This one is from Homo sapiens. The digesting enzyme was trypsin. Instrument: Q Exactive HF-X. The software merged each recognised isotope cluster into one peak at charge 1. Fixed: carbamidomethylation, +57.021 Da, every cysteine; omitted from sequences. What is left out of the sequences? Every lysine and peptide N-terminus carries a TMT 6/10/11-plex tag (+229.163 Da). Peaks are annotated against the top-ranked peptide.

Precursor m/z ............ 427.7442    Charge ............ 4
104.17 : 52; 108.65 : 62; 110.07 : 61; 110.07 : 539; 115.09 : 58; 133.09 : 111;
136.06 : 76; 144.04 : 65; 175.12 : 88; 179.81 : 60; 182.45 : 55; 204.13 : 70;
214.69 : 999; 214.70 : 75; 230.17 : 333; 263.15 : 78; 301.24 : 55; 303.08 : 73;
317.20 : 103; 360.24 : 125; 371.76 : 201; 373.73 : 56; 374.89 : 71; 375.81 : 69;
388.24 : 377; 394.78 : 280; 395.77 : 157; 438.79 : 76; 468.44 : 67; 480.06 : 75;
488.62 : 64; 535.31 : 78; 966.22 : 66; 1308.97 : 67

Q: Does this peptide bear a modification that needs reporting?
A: None.

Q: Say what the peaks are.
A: 175.12 y1+, 371.76 y4++, 535.31 y7++, 317.20 b1+, 388.24 b2+, 263.15 b3++, 360.24 a2+, 110.07 immonium H, 230.17 cleaved tag

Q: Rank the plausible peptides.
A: {"SAHNPDDIKPR": "almost certain, 99%"}

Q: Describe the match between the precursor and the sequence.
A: The theoretical value, m/z 427.7440, yields a relative error of +0.4 ppm.

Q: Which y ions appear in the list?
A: y1, y4 and y7.